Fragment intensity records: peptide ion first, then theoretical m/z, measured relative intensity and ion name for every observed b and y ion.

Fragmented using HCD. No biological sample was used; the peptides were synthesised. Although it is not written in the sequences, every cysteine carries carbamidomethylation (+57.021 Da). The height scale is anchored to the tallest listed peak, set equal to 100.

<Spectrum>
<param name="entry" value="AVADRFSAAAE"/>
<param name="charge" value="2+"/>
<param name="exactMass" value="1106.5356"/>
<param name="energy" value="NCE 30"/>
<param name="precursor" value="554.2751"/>
<mz>148.060 171.113 219.098 242.150 290.135 409.711 445.230 513.278 747.378 818.416 866.400 889.453 937.437 960.490</mz>
<i>71 28 69 4 6 10 8 7 11 37 10 100 67 47</i>
<assignment>"y1" "b2" "y2" "b3" "y3" "b8^2+" "b9^2+" "b5" "b7" "b8" "y8" "b9" "y9" "b10"</assignment>
</Spectrum>

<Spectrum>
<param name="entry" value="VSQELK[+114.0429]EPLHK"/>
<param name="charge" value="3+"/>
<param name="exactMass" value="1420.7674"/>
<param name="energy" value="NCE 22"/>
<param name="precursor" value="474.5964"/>
<mz>147.113 187.108 247.658 284.172 433.248 444.209 464.740 489.790 494.309 554.311 557.293 618.341 623.351 638.338 661.857 865.489 978.573 1107.616</mz>
<i>2 12 2 2 3 2 1 5 10 11 2 30 5 1 100 2 2 1</i>
<assignment>"y1" "b2" "y4^2+" "y2" "y6^2+" "b4" "b7^2+" "y7^2+" "y4" "y8^2+" "b5" "y9^2+" "y5" "b10^2+" "y10^2+" "y6" "y7" "y8"</assignment>
</Spectrum>

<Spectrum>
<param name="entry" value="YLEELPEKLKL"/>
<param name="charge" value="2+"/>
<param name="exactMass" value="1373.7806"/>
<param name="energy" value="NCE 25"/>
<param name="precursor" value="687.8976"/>
<mz>132.102 260.197 277.155 364.239 373.281 406.197 501.376 535.240 549.824 606.366 622.350 630.419 648.324 727.471 840.555 874.419 969.598 1002.514 1098.641 1115.598 1211.725</mz>
<i>2 18 46 1 6 22 7 36 34 19 29 2 31 100 26 3 27 4 65 31 3</i>
<assignment>"y1" "y2" "b2" "y6^2+" "y3" "b3" "y4" "b4" "y9^2+" "y10^2+" "b10^2+" "y5" "b5" "y6" "y7" "b7" "y8" "b8" "y9" "b9" "y10"</assignment>
</Spectrum>

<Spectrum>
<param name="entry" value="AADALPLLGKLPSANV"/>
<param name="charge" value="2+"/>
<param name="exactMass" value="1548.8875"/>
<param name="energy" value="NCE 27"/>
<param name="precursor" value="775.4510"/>
<mz>143.081 232.129 258.108 303.166 329.146 442.230 487.251 539.282 554.840 600.335 611.382 624.372 652.366 728.430 765.451 785.452 822.472 898.536 950.567 1011.620 1063.651 1108.672 1221.757 1318.773</mz>
<i>4 7 29 2 84 63 28 4 32 7 5 2 7 4 7 28 1 10 1 3 9 100 2 2</i>
<assignment>"b2" "y2" "b3" "y3" "b4" "b5" "y5" "b6" "y11^2+" "y6" "y12^2+" "b13^2+" "b7" "y7" "b8" "y8" "b9" "y9" "b10" "y10" "b11" "y11" "y12" "b14"</assignment>
</Spectrum>

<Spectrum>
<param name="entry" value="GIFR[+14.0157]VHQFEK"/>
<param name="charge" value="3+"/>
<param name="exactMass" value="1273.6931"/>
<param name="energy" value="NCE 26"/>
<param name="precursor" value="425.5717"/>
<mz>147.113 171.113 244.653 276.155 344.674 362.716 423.224 426.746 479.267 488.298 500.280 551.282 552.801 564.801 587.366 609.343 688.341 724.425 787.410 852.484</mz>
<i>8 5 1 3 3 8 7 20 5 2 9 8 100 13 4 1 3 8 1 2</i>
<assignment>"y1" "b2" "b4^2+" "y2" "y5^2+" "b6^2+" "y3" "b7^2+" "y7^2+" "b4" "b8^2+" "y4" "y8^2+" "b9^2+" "b5" "y9^2+" "y5" "b6" "y6" "b7"</assignment>
</Spectrum>

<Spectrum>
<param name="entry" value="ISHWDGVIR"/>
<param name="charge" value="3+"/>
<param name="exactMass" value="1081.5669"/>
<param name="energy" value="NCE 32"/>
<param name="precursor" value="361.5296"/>
<mz>175.119 201.123 288.203 338.182 387.271 441.733 444.293 485.249 559.320 696.310 745.399</mz>
<i>45 1 42 5 8 31 95 10 47 2 100</i>
<assignment>"y1" "b2" "y2" "b3" "y3" "y7^2+" "y4" "y8^2+" "y5" "b6" "y6"</assignment>
</Spectrum>

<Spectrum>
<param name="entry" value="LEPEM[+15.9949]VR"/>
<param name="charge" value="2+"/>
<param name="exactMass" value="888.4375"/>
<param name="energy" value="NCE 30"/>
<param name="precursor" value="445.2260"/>
<mz>175.119 243.134 274.187 324.163 421.223 550.265 647.318 776.361</mz>
<i>2 21 2 100 4 8 73 2</i>
<assignment>"y1" "b2" "y2" "y5^2+" "y3" "y4" "y5" "y6"</assignment>
</Spectrum>

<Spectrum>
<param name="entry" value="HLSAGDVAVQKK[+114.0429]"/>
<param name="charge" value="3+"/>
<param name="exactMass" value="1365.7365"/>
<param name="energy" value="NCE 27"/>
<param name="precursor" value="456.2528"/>
<mz>251.150 261.156 291.138 308.692 338.182 340.672 344.211 376.190 389.251 409.219 466.241 515.288 517.309 581.268 616.378 680.336 687.415 751.373 850.442 978.500</mz>
<i>19 8 3 11 3 10 2 7 19 2 10 2 27 100 43 52 37 39 3 2</i>
<assignment>"b2" "y1" "b6^2+" "y4^2+" "b3" "b7^2+" "y5^2+" "b8^2+" "y2" "b4" "b5" "y9^2+" "y3" "b6" "y4" "b7" "y5" "b8" "b9" "b10"</assignment>
</Spectrum>

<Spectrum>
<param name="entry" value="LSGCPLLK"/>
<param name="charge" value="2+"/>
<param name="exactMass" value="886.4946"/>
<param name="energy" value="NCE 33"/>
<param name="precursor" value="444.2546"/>
<mz>147.113 201.123 258.145 260.197 373.281 418.175 470.334 515.228 628.312 630.364 687.386 774.418</mz>
<i>14 16 3 20 3 3 67 21 11 8 48 100</i>
<assignment>"y1" "b2" "b3" "y2" "y3" "b4" "y4" "b5" "b6" "y5" "y6" "y7"</assignment>
</Spectrum>